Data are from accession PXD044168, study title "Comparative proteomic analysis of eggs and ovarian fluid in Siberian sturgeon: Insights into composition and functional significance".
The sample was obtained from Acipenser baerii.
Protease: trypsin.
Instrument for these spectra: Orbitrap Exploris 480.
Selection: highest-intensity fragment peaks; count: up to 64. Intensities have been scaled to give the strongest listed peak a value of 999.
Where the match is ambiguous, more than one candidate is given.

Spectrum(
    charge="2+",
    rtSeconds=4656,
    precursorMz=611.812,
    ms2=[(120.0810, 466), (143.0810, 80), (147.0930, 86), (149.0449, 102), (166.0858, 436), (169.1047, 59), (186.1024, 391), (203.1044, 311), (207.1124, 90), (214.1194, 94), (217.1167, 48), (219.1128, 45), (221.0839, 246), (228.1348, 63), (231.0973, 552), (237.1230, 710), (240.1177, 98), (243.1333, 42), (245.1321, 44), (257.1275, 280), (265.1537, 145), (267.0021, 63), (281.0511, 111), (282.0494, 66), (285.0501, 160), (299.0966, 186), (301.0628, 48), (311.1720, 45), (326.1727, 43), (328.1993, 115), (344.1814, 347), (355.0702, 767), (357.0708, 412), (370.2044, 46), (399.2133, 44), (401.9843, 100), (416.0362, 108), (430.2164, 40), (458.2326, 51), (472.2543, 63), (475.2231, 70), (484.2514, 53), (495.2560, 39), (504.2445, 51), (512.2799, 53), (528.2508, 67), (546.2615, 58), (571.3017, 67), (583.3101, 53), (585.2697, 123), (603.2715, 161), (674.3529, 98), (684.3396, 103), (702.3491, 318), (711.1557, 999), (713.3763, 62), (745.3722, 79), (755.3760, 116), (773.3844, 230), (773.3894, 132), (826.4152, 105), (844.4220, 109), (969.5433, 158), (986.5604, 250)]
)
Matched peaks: 166.0858 (y1+), 265.1537 (y2+), 231.0973 (b2+), 344.1814 (b3+), 475.2231 (b4+), 546.2615 (b5+), 702.3491 (b7+), 773.3844 (b8+), 844.4220 (b9+), 504.2445 (y5-NH3+), 326.1727 (b3-H2O+), 528.2508 (b5-H2O+), 585.2697 (b6-H2O+), 684.3396 (b7-H2O+), 755.3760 (b8-H2O+), 826.4152 (b9-H2O+), 203.1044 (a2+), 674.3529 (a7+), 228.1348 (AGV internal), 120.0810 (F immonium)
Sequence: TELMAGVAANVF, 99%
Calculated mass: 1221.6064 Da
Intensity explained: 35%
Cleavages seen: 9 of 11
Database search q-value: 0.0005
Residues the ladder does not order: T1-E2, G6-V7